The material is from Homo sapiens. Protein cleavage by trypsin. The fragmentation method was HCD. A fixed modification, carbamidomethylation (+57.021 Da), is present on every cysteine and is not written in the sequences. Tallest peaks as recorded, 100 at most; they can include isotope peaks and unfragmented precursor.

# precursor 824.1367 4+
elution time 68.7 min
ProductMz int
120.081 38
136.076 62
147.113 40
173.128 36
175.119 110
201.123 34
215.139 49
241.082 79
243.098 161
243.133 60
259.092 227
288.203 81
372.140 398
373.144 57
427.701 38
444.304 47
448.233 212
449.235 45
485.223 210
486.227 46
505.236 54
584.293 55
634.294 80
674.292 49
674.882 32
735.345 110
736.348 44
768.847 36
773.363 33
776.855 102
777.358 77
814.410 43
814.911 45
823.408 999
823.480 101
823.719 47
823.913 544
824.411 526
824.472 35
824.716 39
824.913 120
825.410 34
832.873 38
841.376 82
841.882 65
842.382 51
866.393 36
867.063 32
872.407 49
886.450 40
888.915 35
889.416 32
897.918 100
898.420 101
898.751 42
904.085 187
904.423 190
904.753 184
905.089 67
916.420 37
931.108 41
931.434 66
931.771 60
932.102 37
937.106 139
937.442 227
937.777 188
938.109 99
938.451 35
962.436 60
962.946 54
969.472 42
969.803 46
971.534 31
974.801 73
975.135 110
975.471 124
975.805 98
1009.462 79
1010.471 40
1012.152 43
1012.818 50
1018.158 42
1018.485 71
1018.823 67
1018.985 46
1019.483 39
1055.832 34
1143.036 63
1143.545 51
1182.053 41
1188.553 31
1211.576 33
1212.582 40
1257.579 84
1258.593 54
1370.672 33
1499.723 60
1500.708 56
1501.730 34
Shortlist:
- (+42.01)-AEELVLERCDLELETNGRDHHTADLCR (prob. 0.99)
PTMs: acetylation on the N-terminus | Chemical formula: C134H217N43O50S2 | Backbone bonds with an ion: 16 of 26 | Order taken from the database: A1-E2, E7-D10, T15-D19, A23-D24, L25-C26
Peaks accounted for: y1 = 175.119, internal-EL-CO = 215.139, internal-EE-H2O = 241.082, b2 = 243.098, internal-EL = 243.133, internal-EE = 259.092, b3 = 372.140, b3 isotope = 373.144, y7-H2O++ = 427.701, y3 = 448.233, y3 isotope = 449.235, b4 = 485.223, b4 isotope = 486.227, y8++ = 505.236, b5 = 584.293, y5 = 634.294, y6 = 735.345, y6 isotope = 736.348, y13++ = 776.855, y13++ isotope = 777.358, y14-NH3++ = 832.873, y14++ = 841.376, y14++ isotope = 841.882, y14++ 2nd isotope = 842.382, y21+++ = 866.393, y7 = 872.407, y15-H2O++ = 888.915, y15-H2O++ isotope = 889.416, y15++ = 897.918, y15++ isotope = 898.420, y22+++ = 904.085, y22+++ isotope = 904.423, y22+++ 2nd isotope = 904.753, y22+++ 3rd isotope = 905.089, y23+++ = 937.106, y23+++ isotope = 937.442, y23+++ 2nd isotope = 937.777, y23+++ 3rd isotope = 938.109, y16++ = 962.436, y16++ isotope = 962.946, y24+++ = 974.801, y24+++ isotope = 975.135, y24+++ 2nd isotope = 975.471, y24+++ 3rd isotope = 975.805, y8 = 1009.462, y8 isotope = 1010.471, b19++ = 1143.036, b19++ isotope = 1143.545, b20++ = 1211.576, b10 = 1257.579, b10 isotope = 1258.593, b11 = 1370.672